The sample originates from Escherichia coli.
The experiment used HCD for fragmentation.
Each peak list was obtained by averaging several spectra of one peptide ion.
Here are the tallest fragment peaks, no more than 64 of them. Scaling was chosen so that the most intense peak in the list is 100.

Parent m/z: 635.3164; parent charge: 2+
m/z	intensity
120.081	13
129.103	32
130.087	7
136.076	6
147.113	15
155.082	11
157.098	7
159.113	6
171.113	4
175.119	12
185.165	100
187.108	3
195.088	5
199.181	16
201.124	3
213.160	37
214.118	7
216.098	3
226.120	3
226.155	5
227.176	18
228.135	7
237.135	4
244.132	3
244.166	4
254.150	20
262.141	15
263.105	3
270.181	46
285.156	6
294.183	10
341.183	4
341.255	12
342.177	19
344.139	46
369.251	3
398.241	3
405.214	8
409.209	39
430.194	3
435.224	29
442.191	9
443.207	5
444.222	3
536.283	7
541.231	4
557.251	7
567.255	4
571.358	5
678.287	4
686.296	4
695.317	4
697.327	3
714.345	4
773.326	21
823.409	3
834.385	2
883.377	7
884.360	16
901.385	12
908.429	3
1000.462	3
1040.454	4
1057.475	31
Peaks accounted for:
- 344.139: y3+
- 443.207: y4+
- 557.251: y5+
- 686.296: y6+
- 773.326: y7+
- 901.385: y8+
- 1000.462: y9+
- 1057.475: y10+
- 213.160: b2+
- 270.181: b3+
- 369.251: b4+
- 883.377: y8-H2O+
- 884.360: y8-NH3+
- 442.191: y8-H2O++
- 1040.454: y10-NH3+
- 185.165: a2+
- 341.255: a4+
- 129.103: int GV-CO
- 157.098: int GV
- 171.113: int IG
- 195.088: int HG
- 214.118: int NV
- 216.098: int QS
- 228.135: int VQ
- 237.135: int VH
- 285.156: int GVQ
- 398.241: int IGVQ
- 430.194: int SENV
Best hit: VIGVQSENVHGM
Confidence: confident, 99%
Modifications: none
Formula: C53H88N16O18S
Calculated mass: 1268.6183 Da
Matched intensity: 58%
Bonds covered: 8 of 11
From protein: L-threonine dehydratase catabolic TdcB (tdcB, P0AGF6)
Protein positions: 205-216
Order not fixed by the main ion series: V1-I2, H10-M12